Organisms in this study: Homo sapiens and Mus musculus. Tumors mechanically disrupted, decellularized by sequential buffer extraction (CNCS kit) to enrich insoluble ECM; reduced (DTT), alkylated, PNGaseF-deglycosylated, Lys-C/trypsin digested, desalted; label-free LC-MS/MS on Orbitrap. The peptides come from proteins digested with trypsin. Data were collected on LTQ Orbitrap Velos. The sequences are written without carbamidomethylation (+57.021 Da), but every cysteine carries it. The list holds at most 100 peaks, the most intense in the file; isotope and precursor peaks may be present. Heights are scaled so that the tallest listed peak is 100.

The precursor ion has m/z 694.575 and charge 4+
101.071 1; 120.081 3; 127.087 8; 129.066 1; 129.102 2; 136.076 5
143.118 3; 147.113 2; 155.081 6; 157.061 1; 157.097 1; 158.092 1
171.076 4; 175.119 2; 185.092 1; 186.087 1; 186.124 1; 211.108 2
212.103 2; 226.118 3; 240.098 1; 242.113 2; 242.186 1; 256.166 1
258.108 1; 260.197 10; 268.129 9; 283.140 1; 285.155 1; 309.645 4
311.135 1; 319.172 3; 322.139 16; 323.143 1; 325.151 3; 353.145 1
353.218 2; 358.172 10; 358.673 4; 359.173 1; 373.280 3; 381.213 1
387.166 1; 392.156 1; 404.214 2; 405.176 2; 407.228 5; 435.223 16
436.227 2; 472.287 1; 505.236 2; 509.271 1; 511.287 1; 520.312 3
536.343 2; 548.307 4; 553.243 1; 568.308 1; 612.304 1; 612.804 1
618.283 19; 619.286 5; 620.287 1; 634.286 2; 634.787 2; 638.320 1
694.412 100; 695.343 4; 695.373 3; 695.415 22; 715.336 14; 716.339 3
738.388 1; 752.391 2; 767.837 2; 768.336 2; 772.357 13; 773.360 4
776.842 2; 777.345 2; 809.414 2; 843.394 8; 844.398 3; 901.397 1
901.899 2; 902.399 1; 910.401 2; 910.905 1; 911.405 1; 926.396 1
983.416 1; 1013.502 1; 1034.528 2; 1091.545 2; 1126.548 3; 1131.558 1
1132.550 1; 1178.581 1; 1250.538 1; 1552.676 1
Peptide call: QGP[+15.9949]SGASGERGPP[+15.9949]GPMGPP[+15.9949]GLAGPP[+15.9949]GESGR
Conf.: 20%
Could also be: QGPSGASGERGP[+15.9949]P[+15.9949]GPMGPP[+15.9949]GLAGPP[+15.9949]GESGR - 15%
The fragments leave the site open.
Neutral mass: 2774.271 Da
Fragment assignments, taking the likeliest candidate: 101.071 is a1; 158.092 is a2; 175.119 is y1; 186.087 is b2; 226.118 is int(AGP); 240.098 is int(GP[+15.9949]S-18); 258.108 is int(GP[+15.9949]S); 268.129 is int(GPP[+15.9949]); 309.645 is y6^2; 319.172 is y3; 325.151 is int(GPP[+15.9949]G); 358.172 is y7^2; 358.673 is y7^2 M+1; 359.173 is y7^2 M+2; 381.213 is int(PP[+15.9949]GL); 505.236 is y5; 509.271 is int(PP[+15.9949]GLAG); 553.243 is int(PP[+15.9949]GPMG); 612.304 is y13^2; 612.804 is y13^2 M+1; 618.283 is y6; 619.286 is y6 M+1; 620.287 is y6 M+2; 634.286 is b14^2; 634.787 is b14^2 M+1; 715.336 is y7; 716.339 is y7 M+1; 767.837 is b17-18^2; 768.336 is b17-17^2; 772.357 is y8; 773.360 is y8 M+1; 776.842 is b17^2; 777.345 is b17^2 M+1; 843.394 is y9; 844.398 is y9 M+1; 901.397 is b20-18^2; 901.899 is b20-18^2 M+1; 902.399 is b20-18^2 M+2; 910.401 is b20^2; 910.905 is b20^2 M+1; 911.405 is b20^2 M+2; 926.396 is b10-17; 983.416 is b11-17; 1013.502 is y11; 1126.548 is y12; 1250.538 is b14-17; 1552.676 is b17